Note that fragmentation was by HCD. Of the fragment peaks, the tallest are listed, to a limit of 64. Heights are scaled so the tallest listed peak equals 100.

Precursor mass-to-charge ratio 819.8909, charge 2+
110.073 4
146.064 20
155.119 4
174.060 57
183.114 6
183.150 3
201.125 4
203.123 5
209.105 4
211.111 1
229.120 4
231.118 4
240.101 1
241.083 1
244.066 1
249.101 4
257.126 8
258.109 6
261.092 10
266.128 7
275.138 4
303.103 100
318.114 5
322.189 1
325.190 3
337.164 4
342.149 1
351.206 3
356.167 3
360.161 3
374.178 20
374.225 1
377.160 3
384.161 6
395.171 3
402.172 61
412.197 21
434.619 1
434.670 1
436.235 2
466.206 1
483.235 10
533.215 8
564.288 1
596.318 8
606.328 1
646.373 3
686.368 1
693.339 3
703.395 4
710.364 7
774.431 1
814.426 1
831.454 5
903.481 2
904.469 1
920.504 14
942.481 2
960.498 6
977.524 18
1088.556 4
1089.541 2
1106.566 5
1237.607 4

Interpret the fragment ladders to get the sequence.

Converting the precursor at m/z 819.8909 (2+) to neutral mass gives 1637.767 Da.

The y ladder begins at 19.018 (water plus a proton) and is read from the C-terminus:
y2 275.138: +256.120 = tentatively Q + Q
y3 412.197: +137.059 = H
y4 483.235: +71.038 = A
y5 596.318: +113.083 = L/I
y6 710.364: +114.046 = N
y8 920.504: +210.140 = possibly L/I + P (order not shown)
y9 977.524: +57.020 = G
y10 1106.566: +129.042 = E
y11 1237.607: +131.041 = M
Delta mass, final y ion to intact peptide (MH+): 401.17 = a gap that this step does not resolve

The b series goes from the N-terminus, and its starting value is a proton (1.007):
b1 174.060: +173.053 = M with the terminal +42.01
b2 303.103: +129.043 = E
b3 402.172: +99.069 = V
b4 533.215: +131.043 = M

Putting the steps together: [+42.0106]-MEVMEG[210.140]NLAH[256.120]. This is not a full sequence. Leu and Ile weigh the same, so both are written L.

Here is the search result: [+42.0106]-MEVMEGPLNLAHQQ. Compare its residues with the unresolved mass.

PL accounts for the 210.140 gap (calc. 210.137).
QQ accounts for the 256.120 gap (calc. 256.117).
Whole peptide: calculated 1637.754 Da, measured 1637.767.

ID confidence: confident, 99%
Peaks accounted for: y2 at 275.138; y3 at 412.197; y4 at 483.235; y5 at 596.318; y6 at 710.364; y8 at 920.504; y9 at 977.524; y10 at 1106.566; y11 at 1237.607; b1 at 174.060; b2 at 303.103; b3 at 402.172; b4 at 533.215; y2-H2O at 257.126; y2-NH3 at 258.109; y3-NH3 at 395.171; y4-NH3 at 466.206; y6-NH3 at 693.339; y8-NH3 at 903.481; y9-NH3 at 960.498; y10-H2O at 1088.556; y10-NH3 at 1089.541; b3-H2O at 384.161; a1 at 146.064; a3 at 374.178; internal EV-CO at 201.125; internal VM-CO at 203.123; internal AH at 209.105; internal EV-H2O at 211.111; internal EV at 229.120; internal VM at 231.118; internal ME at 261.092; internal HQ at 266.128; internal MEG at 318.114; internal LAH at 322.189; internal PLN at 325.190; internal AHQ at 337.164; internal EVM-H2O at 342.149; internal EVM at 360.161; internal NLAH at 436.235; internal PLNLAH at 646.373; Imm-H at 110.073